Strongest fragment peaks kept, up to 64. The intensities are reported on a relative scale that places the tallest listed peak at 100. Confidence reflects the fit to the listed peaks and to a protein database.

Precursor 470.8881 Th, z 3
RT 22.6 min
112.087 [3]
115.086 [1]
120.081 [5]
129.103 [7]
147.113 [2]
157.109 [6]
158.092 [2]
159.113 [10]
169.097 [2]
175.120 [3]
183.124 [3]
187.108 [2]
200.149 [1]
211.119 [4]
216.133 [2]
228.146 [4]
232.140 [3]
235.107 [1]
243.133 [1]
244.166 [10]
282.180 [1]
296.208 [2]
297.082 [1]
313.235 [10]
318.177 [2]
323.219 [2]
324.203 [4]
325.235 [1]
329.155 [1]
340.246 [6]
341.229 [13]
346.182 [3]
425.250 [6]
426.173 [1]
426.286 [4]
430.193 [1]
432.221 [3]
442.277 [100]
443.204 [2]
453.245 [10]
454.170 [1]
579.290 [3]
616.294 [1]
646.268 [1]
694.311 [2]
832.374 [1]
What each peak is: 147.113 y1 | 318.177 y3 | 432.221 y4 | 579.290 y5 | 694.311 y6 | 187.108 b2 | 616.294 b6 | 832.374 b8 | 129.103 y1-H2O | 169.097 b2-H2O | 159.113 a2 | 120.081 imm. F
Interpretation: SVKDGETDFNGNK
Chance of being right: 0.90
Chemical formula: C58H91N17O24; Monoisotopic mass: 1409.6423 Da; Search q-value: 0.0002; Protein match: PsbP C-terminal domain-containing protein (Esi_0368_0002, D8LLI1); Protein's organism: Ectocarpus siliculosus; Order not shown by the fragments: S1-V2, K3-E6, G11-N12

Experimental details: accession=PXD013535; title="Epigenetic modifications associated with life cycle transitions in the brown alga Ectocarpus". Sampled organism(s): Ectocarpus siliculosus. The sample: strain: Ec32; material: histones from isolated nuclei; extract: acid-extracted histones, SDS-PAGE gel band, protease digest. Proteins were proteolysed with trypsin. Precursors were fragmented using HCD; instrument: Q Exactive HF-X.